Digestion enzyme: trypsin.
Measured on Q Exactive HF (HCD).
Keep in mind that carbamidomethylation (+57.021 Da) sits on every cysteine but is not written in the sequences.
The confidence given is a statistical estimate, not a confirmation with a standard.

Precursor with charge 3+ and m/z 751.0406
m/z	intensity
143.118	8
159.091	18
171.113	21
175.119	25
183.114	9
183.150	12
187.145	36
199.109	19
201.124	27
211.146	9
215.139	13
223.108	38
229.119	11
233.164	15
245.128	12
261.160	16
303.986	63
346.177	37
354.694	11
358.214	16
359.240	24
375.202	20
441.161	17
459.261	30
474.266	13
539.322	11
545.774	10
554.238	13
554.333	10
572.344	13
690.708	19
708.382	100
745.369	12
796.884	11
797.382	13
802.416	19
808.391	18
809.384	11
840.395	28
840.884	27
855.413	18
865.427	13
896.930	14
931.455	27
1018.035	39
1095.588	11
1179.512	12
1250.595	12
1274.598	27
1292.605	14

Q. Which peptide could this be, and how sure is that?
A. TPFLLSGTTYSDLM(ox)PHDLAR (confidence 99%)

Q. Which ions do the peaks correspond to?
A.
171.113 a2
175.119 y1
199.109 b2
346.177 b3
354.694 y6 2+
358.214 internal-PFL
359.240 y3
459.261 b4
474.266 y4
554.333 b5-H2O
572.344 b5
708.382 y6
745.369 parent-NH3 3+
796.884 y14 2+
797.382 y14 2+ M+1
808.391 y15-CH4SO 2+
840.395 y15 2+
855.413 y7
896.930 y16 2+